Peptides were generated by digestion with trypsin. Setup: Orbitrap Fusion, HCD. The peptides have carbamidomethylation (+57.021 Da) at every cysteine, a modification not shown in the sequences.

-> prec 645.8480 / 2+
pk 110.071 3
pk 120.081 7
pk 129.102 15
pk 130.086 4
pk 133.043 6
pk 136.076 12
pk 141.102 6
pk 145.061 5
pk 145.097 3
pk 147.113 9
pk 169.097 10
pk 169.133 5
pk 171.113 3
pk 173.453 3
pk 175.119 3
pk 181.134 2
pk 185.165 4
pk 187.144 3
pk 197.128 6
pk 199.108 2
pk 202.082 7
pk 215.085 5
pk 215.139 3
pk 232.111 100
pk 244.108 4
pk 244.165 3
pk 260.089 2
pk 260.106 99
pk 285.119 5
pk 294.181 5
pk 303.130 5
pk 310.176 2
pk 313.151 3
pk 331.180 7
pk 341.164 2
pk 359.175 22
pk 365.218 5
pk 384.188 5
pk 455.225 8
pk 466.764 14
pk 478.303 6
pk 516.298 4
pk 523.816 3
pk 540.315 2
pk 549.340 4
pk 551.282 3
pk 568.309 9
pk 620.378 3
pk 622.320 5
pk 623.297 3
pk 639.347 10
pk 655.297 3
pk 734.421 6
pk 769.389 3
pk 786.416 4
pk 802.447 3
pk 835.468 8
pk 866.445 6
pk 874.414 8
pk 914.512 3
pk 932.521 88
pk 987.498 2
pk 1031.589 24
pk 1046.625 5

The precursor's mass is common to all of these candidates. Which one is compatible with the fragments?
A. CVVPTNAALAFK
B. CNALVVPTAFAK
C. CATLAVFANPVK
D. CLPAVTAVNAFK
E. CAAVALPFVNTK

Result: A, CVVPTNAALAFK. Ion types: b and y; matched: 14 for A, 2 for B, 1 for C, 3 for D and 1 for E.

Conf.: firm, 99%
Peak labels:
* 120.081 = Imm-F
* 129.102 = y1-H2O
* 130.086 = y1-NH3
* 133.043 = a1
* 147.113 = y1
* 169.133 = VP-CO internal
* 171.113 = PT-CO internal
* 197.128 = VP internal
* 199.108 = PT internal
* 232.111 = a2
* 260.106 = b2
* 294.181 = y2
* 313.151 = PTN internal
* 331.180 = a3
* 341.164 = b3-H2O
* 359.175 = b3
* 365.218 = y3
* 384.188 = PTNA internal
* 455.225 = PTNAA internal
* 466.764 = y9(2+)
* 478.303 = y4
* 516.298 = y10(2+)
* 549.340 = y5
* 568.309 = PTNAAL internal
* 620.378 = y6
* 734.421 = y7
* 835.468 = y8
* 914.512 = y9-H2O
* 932.521 = y9
* 1031.589 = y10